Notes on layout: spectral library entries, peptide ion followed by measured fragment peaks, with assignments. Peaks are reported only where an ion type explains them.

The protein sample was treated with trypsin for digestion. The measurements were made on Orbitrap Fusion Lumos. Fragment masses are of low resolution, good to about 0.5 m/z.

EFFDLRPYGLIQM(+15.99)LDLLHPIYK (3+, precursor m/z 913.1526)
{110.2, 28}(H immonium) {120.1, 38}(F immonium) {136.1, 14}(Y immonium)
{147.1, 18}(y1) {249.2, 50}(a2) {277.2, 25}(b2)
{310.2, 37}(y2) {423.4, 13}(y3) {520.3, 100}(y4)
{521.3, 43}(y4 M+1) {639.4, 20}(y5-H2O) {640.4, 11}(y5-H2O M+1)
{657.4, 35}(y5) {658.4, 19}(y5 M+1) {676.6, 15}(b11++)
{740.5, 14}(b12++) {770.4, 17}(y6) {808.5, 20}(b6)
{883.6, 18}(y7) {998.6, 30}(y8) {1111.7, 20}(y9)
{1125.6, 11}(b9) {1238.7, 18}(b10) {1351.7, 12}(b11)
{1352.8, 10}(b11 M+1)
Conf.: secure, 99%

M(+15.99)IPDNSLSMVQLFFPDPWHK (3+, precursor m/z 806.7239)
{104.1, 4}(M immonium) {110.2, 6}(H immonium) {120.1, 18}(F immonium)
{130.1, 6}(y1-NH3) {147.1, 4}(y1) {233.2, 100}(a2)
{261.1, 17}(b2) {266.2, 5}(y2-H2O) {284.2, 19}(y2)
{470.3, 4}(y3) {549.3, 6}(y4-H2O) {567.3, 40}(y4)
{568.3, 19}(y4 M+1) {682.3, 4}(y5) {779.4, 23}(y6)
{856.4, 5}(b8-H2O) {874.4, 4}(b8) {926.5, 11}(y7)
{1073.5, 11}(y8) {1074.5, 9}(y8 M+1) {1186.6, 5}(y9)
{1187.5, 4}(y9 M+1)
Conf.: secure, 98%